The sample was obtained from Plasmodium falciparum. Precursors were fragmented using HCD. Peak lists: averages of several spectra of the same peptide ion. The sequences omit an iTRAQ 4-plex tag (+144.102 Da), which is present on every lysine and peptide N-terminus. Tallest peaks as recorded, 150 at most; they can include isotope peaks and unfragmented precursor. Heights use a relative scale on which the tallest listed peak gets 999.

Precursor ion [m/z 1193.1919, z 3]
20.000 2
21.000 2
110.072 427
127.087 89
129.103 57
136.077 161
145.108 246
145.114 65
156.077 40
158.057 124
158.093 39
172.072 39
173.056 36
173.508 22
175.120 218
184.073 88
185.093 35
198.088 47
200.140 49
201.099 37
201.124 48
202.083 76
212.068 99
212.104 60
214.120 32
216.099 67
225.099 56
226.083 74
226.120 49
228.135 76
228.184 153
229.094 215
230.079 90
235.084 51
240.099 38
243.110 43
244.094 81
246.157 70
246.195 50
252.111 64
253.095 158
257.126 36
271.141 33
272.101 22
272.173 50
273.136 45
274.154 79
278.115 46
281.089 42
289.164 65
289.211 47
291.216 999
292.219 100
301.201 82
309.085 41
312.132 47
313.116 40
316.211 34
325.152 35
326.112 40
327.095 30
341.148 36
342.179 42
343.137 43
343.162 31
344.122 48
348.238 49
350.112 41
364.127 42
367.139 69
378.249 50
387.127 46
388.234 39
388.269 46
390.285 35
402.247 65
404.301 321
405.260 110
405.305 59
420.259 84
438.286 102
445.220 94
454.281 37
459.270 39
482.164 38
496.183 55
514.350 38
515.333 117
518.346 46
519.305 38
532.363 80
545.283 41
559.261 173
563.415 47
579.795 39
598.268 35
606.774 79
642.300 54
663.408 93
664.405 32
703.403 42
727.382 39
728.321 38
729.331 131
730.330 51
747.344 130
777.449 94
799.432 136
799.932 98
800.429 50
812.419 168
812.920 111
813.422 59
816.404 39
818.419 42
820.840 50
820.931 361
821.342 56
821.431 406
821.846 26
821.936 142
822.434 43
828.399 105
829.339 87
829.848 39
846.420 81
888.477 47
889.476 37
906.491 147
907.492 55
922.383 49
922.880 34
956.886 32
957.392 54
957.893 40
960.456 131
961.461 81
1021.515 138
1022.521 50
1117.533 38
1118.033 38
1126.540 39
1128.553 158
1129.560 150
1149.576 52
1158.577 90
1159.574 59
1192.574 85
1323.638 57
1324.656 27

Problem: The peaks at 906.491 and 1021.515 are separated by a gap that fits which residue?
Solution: The gap amounts to 115.024; the matching residue is aspartate (D) at residue mass 115.027.

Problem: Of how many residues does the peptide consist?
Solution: The peptide is 29 residues long.

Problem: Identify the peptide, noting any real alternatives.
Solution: EGNNTSVNHDENSDADSLFNDHDENMQLK, 0.99

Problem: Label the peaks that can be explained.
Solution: 110.072 -> Imm-H | 145.108 -> cleaved tag | 246.157 -> a1+ | 274.154 -> b1+ | 291.216 -> y1+ | 292.219 -> y1+ iso1 | 367.139 -> internal NHD | 404.301 -> y2+ | 405.305 -> y2+ iso1 | 445.220 -> b3+ | 482.164 -> internal NDHD | 496.183 -> internal NHDE | 514.350 -> y3-H2O+ | 515.333 -> y3-NH3+ | 532.363 -> y3+ | 559.261 -> b4+ | 579.795 -> y8++ | 598.268 -> b10-NH3++ | 606.774 -> b10++ | 642.300 -> b5-H2O+ | 663.408 -> y4+ | 664.405 -> y4+ iso1 | 728.321 -> b12++ | 729.331 -> b6-H2O+ | 730.330 -> b6-H2O+ iso1 | 747.344 -> b6+ | 777.449 -> y5+ | 818.419 -> a7+ | 820.840 -> b14-NH3++ | 821.342 -> b14-NH3++ iso1 | 821.846 -> b14-NH3++ iso2 | 828.399 -> b7-H2O+ | 829.339 -> b14++ | 829.848 -> b14++ iso1 | 846.420 -> b7+ | 888.477 -> y6-H2O+ | 889.476 -> y6-H2O+ iso1 | 906.491 -> y6+ | 907.492 -> y6+ iso1 | 922.383 -> b16++ | 922.880 -> b16++ iso1 | 956.886 -> b17-H2O++ | 957.392 -> b17-NH3++ | 957.893 -> b17-NH3++ iso1 | 960.456 -> b8+ | 961.461 -> b8+ iso1 | 1021.515 -> y7+ | 1022.521 -> y7+ iso1 | 1158.577 -> y8+ | 1159.574 -> y8+ iso1

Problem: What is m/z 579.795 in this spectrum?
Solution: m/z 579.795 corresponds to y8++, i.e. the last 8 residues (HDENMQLK), charge 2+.

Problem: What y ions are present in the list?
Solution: y1, y2, y3, y4, y5, y6, y7 and y8.

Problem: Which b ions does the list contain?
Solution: b1, b3, b4, b6, b7, b8, b10, b12, b14 and b16.